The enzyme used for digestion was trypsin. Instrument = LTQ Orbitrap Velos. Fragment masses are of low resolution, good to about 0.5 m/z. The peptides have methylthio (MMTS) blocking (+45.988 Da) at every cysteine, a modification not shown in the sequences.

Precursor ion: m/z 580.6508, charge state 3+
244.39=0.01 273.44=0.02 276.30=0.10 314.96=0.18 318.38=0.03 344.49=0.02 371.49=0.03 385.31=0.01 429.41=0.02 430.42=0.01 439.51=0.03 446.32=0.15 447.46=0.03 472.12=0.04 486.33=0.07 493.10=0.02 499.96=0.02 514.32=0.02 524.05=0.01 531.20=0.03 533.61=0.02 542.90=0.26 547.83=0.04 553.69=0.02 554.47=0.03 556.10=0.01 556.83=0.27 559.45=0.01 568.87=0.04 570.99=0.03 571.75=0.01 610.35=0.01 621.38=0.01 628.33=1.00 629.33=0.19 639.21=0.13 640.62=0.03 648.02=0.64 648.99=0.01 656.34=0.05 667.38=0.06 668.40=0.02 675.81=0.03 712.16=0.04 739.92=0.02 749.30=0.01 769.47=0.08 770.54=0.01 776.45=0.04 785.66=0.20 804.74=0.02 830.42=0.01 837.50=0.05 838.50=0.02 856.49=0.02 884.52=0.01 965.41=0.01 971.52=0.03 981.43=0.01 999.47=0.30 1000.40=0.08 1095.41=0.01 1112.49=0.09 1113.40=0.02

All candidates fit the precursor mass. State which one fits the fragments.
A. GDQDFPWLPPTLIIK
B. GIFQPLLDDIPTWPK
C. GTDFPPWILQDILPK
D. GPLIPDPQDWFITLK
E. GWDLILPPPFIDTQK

B
Matches (b and y ions) = 2 for A, 20 for B, 1 for C, 1 for D and 3 for E.

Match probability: 99%
Labelled peaks: y5 = 628.33 | y11^2 = 648.02 | b9 = 999.47 | b10^2 = 556.83 | y9^2 = 542.90 | y13^2 = 785.66 | y5 isotope = 629.33 | y5^2 = 314.96 | b4 = 446.32 | b10 = 1112.49 | b7 = 769.47 | b9 isotope = 1000.40 | y8^2 = 486.33 | b6 = 656.34 | y13-18^2 = 776.45 | y12^2 = 712.16 | b10-18^2 = 547.83 | y4 = 531.20 | y8 = 971.52 | b4 isotope = 447.46 | y7 = 856.49 | b10 isotope = 1113.40 | y4-17 = 514.32 | b13-18^2 = 739.92 | b7 isotope = 770.54